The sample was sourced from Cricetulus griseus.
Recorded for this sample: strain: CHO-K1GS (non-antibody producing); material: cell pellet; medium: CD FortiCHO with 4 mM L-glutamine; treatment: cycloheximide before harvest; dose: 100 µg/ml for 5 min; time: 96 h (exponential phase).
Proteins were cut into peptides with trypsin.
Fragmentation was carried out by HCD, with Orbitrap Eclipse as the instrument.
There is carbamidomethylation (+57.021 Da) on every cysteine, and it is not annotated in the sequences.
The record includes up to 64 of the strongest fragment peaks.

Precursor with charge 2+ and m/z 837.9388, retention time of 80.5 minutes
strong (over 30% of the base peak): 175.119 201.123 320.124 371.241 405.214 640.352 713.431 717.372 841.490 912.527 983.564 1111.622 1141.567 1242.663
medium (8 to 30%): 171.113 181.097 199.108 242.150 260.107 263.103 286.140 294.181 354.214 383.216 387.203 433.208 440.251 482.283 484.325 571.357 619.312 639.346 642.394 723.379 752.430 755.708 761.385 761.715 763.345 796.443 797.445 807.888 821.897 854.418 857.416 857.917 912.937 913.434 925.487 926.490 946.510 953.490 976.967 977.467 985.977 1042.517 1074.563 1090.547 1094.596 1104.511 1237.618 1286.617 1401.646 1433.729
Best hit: FDGIMQAAQAASIPVR - 99%
Chemical formula: C73H119N21O22S; Bond coverage: 13 of 15; Precursor neutral mass: 1673.863 Da
Peak identities: 171.113 internal GI, 175.119 y1, 201.123 internal SI, 260.107 internal MQ, 263.103 b2, 286.140 internal DGI, 320.124 b3, 354.214 y3-NH3, 371.241 y3, 405.214 a4, 433.208 b4, 484.325 y4, 571.357 y5, 642.394 y6, 713.431 y7, 763.345 b7, 841.490 y8, 912.527 y9, 983.564 y10, 1094.596 y11-NH3, 1104.511 b11, 1111.622 y11, 1242.663 y12, 1286.617 b13-H2O
Probable co-eluting peptide: DLPTLQQALQDGSSEEGVSAVAHR/3 at m/z 836.75, with 383.216 y3, 482.283 y4, 640.352 y6, 796.443 y8, 925.487 y9, 1141.567 y11